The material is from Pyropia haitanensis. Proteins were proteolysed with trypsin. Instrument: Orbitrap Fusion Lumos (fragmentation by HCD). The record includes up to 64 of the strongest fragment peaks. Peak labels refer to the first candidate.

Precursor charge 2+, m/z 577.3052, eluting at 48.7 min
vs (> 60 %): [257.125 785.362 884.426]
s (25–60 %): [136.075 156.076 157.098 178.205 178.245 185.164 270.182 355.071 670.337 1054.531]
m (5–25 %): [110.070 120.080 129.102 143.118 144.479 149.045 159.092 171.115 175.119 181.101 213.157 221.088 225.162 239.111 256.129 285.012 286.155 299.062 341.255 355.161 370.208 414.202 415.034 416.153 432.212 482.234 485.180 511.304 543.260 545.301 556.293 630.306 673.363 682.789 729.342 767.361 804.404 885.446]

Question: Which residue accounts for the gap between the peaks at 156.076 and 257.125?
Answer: The gap is 101.049, which matches threonine (T), residue mass 101.048.

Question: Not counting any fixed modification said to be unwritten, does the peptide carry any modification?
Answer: The answer is no.

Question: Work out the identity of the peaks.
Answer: 156.08 y1, 257.13 y2, 370.21 y3, 556.29 y4, 670.34 y5, 785.36 y6, 884.43 y7, 1054.53 y9, 157.10 b2, 270.18 b3, 239.11 y2-H2O, 767.36 b7-NH3, 129.10 a2, 143.12 int. GL-CO, 171.12 int. GL, 110.07 imm(H), 159.09 imm(W)

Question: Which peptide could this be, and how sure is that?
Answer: VGLVDNWLTH (very high, 99%)

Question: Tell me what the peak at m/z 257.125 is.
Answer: m/z 257.125 is identified as y2, representing the last 2 residues (TH), charge 1+.